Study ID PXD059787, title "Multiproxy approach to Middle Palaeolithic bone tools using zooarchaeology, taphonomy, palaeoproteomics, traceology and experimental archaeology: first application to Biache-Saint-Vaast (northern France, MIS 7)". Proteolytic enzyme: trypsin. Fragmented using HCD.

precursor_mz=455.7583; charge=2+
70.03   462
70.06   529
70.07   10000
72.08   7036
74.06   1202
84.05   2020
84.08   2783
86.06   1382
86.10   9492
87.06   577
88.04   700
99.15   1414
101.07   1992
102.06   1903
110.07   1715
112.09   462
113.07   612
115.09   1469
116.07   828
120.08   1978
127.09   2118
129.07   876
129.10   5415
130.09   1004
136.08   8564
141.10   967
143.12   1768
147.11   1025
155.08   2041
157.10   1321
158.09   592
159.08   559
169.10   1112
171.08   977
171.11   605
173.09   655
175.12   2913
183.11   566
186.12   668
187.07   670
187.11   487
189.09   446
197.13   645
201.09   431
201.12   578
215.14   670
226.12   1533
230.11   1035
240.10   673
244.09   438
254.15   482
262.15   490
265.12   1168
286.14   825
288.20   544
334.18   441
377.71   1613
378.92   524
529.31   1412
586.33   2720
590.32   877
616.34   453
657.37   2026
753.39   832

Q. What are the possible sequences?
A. VGPAGPIGSR [almost certain, 99%]

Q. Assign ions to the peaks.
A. y1 +R = 175.12 | y2 +S = 262.15 | y5 +PIG = 529.31 | y6 +G = 586.33 | y7 +A = 657.37 | y8++ +P = 377.71 | b2 +VG = 157.10 | b3 +P = 254.15 | y1-NH3 = 158.09 | a2 = 129.10 | internal AG-CO = 101.07 | internal GP-CO = 127.09 | internal AG = 129.07 | internal PA-CO = 141.10 | internal IG-CO = 143.12 | internal GP = 155.08 | internal PA = 169.10 | internal IG = 171.11 | internal GPA = 226.12 | imm(P) = 70.07 | imm(V) = 72.08 | imm(L/I) = 86.10 | imm(R-NH3) = 112.09

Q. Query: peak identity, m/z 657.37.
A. The ion y7 gives the peak at m/z 657.37; it corresponds to the last 7 residues (AGPIGSR), charge 1+.

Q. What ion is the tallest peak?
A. The identity of the m/z 70.07 peak is imm(P): the immonium ion of proline.